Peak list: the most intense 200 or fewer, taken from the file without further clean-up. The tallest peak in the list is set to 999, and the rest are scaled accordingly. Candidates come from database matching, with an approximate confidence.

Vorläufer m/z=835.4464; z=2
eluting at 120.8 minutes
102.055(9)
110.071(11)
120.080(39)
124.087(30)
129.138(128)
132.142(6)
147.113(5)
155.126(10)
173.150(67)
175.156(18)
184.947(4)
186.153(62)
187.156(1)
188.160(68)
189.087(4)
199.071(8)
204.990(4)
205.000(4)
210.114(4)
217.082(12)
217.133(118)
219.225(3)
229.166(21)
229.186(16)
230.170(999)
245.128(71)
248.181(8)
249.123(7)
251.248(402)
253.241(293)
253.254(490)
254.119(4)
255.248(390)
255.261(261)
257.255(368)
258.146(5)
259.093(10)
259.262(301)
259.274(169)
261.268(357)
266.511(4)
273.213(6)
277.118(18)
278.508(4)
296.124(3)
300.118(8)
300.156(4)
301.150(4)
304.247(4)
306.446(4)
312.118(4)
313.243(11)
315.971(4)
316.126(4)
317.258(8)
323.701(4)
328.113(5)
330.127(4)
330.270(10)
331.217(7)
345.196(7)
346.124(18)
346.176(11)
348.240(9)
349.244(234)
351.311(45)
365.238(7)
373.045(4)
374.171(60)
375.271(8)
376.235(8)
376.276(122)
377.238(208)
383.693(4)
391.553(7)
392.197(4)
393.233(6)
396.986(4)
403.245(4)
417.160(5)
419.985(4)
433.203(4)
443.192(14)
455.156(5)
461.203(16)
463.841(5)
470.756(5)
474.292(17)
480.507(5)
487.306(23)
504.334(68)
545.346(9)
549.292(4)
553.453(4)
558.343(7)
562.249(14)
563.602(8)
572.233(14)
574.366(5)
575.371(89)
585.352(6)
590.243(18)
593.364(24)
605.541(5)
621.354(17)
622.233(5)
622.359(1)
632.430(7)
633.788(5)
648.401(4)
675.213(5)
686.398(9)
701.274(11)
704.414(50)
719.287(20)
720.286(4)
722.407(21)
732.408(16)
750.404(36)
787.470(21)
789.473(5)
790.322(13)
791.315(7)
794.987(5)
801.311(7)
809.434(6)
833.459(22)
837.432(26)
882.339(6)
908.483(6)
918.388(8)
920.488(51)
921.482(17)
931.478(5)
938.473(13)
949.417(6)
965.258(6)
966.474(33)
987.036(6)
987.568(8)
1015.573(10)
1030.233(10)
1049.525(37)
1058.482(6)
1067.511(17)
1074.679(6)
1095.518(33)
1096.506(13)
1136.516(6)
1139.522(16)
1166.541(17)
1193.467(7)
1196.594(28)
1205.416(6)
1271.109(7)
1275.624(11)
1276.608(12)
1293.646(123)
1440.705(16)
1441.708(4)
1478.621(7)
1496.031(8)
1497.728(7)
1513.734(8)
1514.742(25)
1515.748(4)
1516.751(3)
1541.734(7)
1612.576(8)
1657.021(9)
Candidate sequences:
1. [TMT6plex]-FPFESEEAQK[TMT6plex] (confidence 99%)
Error: +1.1 ppm | Explained intensity: 37% | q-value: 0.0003 | From protein: Ribonucleoside-diphosphate reductase subunit M1 (MGAL_10B016228, A0A8B6FGC7) | Neutral mass: 1668.878 Da
Identified fragments:
whole tag: 230.17
a1+: 349.24
b1+: 377.24
reporter: 129.14
y9+: 1293.65
y1+: 376.28
y3+: 575.37
y2+: 504.33
int PFE: 374.17
y6+: 920.49
y4+: 704.41
F immonium: 120.08
y7+: 1049.53
b4+: 750.40
b7+: 1095.52
b6+: 966.47
y8+: 1196.59
b5+: 837.43
a3+: 593.36
y2-NH3+: 487.31
y5+: 833.46
a4+: 722.41
int PFESEE: 719.29
int PFESE: 590.24
int ESE: 346.12
b3+: 621.35
b2+: 474.29
int PFES: 461.20
b9-H2O+: 1276.61
y4-H2O+: 686.40
E immonium: 102.06
y3-NH3+: 558.34
a5+: 809.43
int ESE-H2O: 328.11
int SEEA: 417.16
int EEA: 330.13
int EEA-H2O: 312.12
int PFESEE 13C: 720.29
b3+ 13C: 622.36

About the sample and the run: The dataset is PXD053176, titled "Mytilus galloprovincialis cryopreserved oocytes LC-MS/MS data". Source species: Mytilus galloprovincialis. Sample details: material: oocytes; multiplexed conditions: seawater control, DMSO 1.5 M, ethylene glycol 1.5 M, each cryoprotectant with flash freezing or monitored slow freezing; fraction: 4. Cleavage enzyme: trypsin. Data acquired on LTQ Orbitrap Elite.